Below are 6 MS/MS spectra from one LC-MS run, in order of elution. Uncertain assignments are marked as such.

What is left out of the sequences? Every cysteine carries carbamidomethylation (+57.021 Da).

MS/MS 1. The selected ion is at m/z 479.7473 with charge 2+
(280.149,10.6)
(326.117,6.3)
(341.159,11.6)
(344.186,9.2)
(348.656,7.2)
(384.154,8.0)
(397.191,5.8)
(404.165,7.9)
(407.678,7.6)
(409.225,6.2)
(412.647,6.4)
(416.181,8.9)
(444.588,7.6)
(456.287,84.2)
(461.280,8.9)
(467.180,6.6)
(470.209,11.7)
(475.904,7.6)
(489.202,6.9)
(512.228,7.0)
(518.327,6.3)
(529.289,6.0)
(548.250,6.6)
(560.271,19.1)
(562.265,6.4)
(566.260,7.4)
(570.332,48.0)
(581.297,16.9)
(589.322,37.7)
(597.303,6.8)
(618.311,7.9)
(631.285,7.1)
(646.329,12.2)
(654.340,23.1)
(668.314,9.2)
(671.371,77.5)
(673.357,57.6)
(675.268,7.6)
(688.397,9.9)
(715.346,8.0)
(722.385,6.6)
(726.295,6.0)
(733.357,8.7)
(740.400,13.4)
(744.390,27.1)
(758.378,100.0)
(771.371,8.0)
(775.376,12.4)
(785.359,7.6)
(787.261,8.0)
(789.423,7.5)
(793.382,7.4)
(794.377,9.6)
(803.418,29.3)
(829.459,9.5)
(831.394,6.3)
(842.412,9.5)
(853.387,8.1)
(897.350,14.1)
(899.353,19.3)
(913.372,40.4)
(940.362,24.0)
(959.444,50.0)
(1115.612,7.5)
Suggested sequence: EASTNPAIR 0.75
Peak annotations:
y4	456.287
y6	671.371
y5	570.332
y7-H2O	740.400
y8	829.459

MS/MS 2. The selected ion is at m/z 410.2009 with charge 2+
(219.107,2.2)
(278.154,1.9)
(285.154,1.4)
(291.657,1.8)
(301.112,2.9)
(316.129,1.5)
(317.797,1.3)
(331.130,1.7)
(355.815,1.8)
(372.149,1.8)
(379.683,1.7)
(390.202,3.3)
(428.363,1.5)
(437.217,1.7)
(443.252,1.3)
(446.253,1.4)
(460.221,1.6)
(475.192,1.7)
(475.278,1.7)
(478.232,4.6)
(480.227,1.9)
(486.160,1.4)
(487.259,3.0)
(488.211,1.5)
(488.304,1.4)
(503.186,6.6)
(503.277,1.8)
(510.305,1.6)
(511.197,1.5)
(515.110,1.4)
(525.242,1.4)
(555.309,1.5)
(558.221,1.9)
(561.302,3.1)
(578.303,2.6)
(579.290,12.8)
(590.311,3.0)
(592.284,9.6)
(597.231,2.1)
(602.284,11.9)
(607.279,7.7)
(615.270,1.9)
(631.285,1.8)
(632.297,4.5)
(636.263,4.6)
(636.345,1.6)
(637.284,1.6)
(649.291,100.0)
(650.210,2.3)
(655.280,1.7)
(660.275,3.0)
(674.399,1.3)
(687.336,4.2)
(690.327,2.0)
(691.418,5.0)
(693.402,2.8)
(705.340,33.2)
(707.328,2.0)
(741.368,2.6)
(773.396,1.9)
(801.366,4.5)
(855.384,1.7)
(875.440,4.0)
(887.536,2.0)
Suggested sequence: GLGNEAMK 0.70
Peak annotations:
y6	649.291
y5	592.284
y4	478.232
internal GNE	301.112
y2	278.154
internal GNEA	372.149
y6-H2O	631.285
b7-H2O	655.280
y4-H2O	460.221
internal LGN	285.154

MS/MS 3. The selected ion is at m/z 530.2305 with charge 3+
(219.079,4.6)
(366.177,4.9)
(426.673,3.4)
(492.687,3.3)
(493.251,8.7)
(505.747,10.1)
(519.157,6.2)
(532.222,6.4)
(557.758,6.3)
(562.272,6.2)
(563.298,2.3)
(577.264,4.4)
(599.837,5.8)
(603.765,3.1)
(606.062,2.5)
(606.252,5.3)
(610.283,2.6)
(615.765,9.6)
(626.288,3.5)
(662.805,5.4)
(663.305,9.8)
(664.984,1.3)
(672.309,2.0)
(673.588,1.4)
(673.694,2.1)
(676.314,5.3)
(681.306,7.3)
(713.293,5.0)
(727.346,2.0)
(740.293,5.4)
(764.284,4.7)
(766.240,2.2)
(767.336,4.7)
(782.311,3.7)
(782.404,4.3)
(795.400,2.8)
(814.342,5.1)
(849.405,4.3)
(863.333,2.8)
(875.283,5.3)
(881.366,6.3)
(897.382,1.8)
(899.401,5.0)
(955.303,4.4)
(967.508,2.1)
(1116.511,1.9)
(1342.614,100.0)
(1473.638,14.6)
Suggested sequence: none found

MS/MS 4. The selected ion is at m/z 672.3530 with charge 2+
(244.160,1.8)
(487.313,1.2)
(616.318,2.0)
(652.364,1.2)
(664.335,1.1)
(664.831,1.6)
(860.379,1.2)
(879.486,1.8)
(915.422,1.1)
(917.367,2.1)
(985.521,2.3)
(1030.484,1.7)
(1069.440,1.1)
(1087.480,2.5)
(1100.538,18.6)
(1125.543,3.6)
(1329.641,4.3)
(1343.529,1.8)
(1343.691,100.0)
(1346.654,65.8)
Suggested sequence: no confident match

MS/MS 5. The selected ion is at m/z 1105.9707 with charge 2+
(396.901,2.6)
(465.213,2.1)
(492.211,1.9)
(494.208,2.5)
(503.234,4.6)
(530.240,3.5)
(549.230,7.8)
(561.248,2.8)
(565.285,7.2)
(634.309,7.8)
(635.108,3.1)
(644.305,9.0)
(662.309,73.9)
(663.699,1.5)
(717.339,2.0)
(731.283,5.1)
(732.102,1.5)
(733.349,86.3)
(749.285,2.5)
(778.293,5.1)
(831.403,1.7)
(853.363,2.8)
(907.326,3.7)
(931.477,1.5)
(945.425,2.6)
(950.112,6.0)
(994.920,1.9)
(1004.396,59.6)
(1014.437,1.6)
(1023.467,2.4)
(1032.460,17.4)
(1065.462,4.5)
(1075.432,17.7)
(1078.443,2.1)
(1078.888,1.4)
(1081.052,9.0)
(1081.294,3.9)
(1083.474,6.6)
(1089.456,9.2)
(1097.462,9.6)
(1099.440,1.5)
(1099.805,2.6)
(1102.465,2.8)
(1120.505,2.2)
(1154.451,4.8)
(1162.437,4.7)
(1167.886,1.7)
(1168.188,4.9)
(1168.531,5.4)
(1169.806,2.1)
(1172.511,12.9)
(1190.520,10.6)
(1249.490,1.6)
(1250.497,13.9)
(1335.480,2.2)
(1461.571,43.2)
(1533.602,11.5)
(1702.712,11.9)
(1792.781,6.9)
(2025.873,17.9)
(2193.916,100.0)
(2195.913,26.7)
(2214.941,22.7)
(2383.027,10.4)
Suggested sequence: unknown

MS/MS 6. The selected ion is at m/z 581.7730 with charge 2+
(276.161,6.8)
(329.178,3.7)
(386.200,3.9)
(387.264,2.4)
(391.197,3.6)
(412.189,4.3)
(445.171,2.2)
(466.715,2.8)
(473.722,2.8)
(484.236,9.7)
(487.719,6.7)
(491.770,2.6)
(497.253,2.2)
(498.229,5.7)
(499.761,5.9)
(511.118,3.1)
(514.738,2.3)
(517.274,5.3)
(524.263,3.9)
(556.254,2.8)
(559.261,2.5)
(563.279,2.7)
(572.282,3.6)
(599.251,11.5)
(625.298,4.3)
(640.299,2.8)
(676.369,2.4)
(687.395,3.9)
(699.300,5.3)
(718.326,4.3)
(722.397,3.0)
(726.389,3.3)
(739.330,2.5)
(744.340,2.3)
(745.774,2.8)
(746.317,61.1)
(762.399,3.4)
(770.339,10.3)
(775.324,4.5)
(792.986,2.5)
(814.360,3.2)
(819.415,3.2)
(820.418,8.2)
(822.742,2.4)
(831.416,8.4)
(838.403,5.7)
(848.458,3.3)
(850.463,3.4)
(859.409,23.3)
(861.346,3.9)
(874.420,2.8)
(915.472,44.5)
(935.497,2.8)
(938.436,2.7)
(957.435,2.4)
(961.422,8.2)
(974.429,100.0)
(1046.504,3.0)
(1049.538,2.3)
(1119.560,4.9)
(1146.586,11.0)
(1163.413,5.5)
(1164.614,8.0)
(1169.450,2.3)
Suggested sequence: unassigned

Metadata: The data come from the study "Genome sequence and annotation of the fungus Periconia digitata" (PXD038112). The sample comes from Periconia digitata. Enzymatic digestion was performed using trypsin. Instrument for these spectra: timsTOF Pro.